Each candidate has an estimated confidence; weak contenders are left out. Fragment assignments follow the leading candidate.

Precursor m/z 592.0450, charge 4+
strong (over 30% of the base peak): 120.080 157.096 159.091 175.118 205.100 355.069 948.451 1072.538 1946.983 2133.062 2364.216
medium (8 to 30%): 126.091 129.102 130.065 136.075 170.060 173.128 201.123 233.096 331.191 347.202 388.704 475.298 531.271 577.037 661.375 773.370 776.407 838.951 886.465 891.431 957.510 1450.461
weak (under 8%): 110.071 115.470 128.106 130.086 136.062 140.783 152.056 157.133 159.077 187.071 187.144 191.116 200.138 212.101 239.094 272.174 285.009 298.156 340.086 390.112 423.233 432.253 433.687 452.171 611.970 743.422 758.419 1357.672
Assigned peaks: y1 +R 175.118, y3 +AT 347.202, y4 +K 475.298, y5 +W 661.375, y5^2 331.191, y6 +D 776.407, y6^2 388.704, y7 +D 891.431, y8 +G 948.451, y9^2 +I 531.271, y16^3 611.970, y17 +L 1946.983, y18 +W 2133.062, b2 +TM 233.096, a2 205.100, KA internal 200.138, immonium W 159.091
Top hit: TMWLLRSSVN[Deamidated]DIGDDWKATR [90%]
Calculated mass: 2364.1532 Da | Mass error: -1.0 ppm | Explained intensity: 47% | Cleavages seen: 11 of 19 | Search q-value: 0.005 | Neutral mass: 2364.151 Da | Order taken from the database: T1-M2, L5-D11, A18-T19

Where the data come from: The biological source of the sample is Homo sapiens. The proteins were cleaved with trypsin. The instrument in this experiment was Orbitrap Exploris 480. Processing: isotope clusters collapsed and converted to charge 1; other peaks left as measured.